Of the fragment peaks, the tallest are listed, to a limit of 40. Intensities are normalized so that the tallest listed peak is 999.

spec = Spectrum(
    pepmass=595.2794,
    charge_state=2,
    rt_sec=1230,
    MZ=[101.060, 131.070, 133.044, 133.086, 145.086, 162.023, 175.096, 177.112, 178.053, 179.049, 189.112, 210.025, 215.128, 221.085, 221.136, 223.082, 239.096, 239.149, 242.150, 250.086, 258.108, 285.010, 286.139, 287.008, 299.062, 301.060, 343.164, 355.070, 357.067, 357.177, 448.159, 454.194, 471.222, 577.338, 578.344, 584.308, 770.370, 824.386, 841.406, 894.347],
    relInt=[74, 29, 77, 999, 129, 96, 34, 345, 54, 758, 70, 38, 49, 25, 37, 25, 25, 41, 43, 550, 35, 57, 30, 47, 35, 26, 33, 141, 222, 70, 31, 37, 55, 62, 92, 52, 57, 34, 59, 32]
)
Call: LQDNIADAVAC(cam) (99%)
PTMs: carbamidomethylation on C11
Calculated mass: 1188.5445 Da
Error: -0.2 ppm
Explained intensity: 40%
Cleavages seen: 8 of 10
Organism: Homo sapiens
Peptide ends: one end was not made by the enzyme
Order not shown by the fragments: L1-Q2, A6-D7
Labelled peaks: immonium C(cam) at 133.044; y1 at 179.049; b2 at 242.150; y2 at 250.086; internal ADA at 258.108; internal DAV at 286.139; internal DNI at 343.164; b3 at 357.177; b4-NH3 at 454.194; b4 at 471.222; b5 at 584.308; b7 at 770.370; b8-NH3 at 824.386; b8 at 841.406

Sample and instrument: Sampled organism(s): Homo sapiens. The study assesses protamine isoforms and post-translational modifications in human sperm to find how they differ in infertile men with reduced sperm motility or low sperm count. Sperm from fertile normozoospermic men, infertile asthenozoospermic men and infertile oligoasthenoteratozoospermic men were analysed by top-down and bottom-up LC-MS. These bottom-up runs digest gel-isolated protamine bands with trypsin, chymotrypsin or elastase. The sample: material: sperm; extract: acid-extracted protamines, gel bands of protamine 1 and 2. Cleavage enzyme: chymotrypsin. Instrument | Orbitrap Fusion Lumos.